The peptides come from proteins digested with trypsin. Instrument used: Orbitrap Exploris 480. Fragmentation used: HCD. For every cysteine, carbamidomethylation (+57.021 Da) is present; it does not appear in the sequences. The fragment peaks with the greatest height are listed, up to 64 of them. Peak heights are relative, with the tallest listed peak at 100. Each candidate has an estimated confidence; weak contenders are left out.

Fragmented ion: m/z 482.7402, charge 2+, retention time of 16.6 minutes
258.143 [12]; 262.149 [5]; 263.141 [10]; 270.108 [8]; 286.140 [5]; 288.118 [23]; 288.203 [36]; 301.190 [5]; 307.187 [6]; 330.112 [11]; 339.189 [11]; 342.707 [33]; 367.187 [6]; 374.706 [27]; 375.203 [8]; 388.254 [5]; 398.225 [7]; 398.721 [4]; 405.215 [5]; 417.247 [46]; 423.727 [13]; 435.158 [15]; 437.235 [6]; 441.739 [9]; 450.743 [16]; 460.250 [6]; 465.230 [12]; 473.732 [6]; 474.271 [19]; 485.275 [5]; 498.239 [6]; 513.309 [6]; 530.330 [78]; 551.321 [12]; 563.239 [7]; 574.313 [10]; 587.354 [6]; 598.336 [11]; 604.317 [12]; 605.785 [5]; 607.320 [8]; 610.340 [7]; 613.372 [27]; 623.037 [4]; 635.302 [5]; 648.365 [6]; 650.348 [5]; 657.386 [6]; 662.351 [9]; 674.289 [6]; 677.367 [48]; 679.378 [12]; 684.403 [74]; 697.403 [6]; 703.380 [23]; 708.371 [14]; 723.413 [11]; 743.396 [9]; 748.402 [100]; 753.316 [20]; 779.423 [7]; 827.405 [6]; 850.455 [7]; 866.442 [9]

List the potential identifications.
SEAM[Oxidation]IELR, 0.98

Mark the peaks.
b3-H2O	270.108
b3	288.118
y2	288.203
y5-CH4SO^2	307.187
y5^2	339.189
y6-CH4SO^2	342.707
y6^2	374.706
y3	417.247
b4	435.158
p-CH4SO^2	450.743
p-H2O^2	473.732
y4-NH3	513.309
y4	530.330
y5-CH4SO	613.372
y5	677.367
y6-CH4SO	684.403
y6	748.402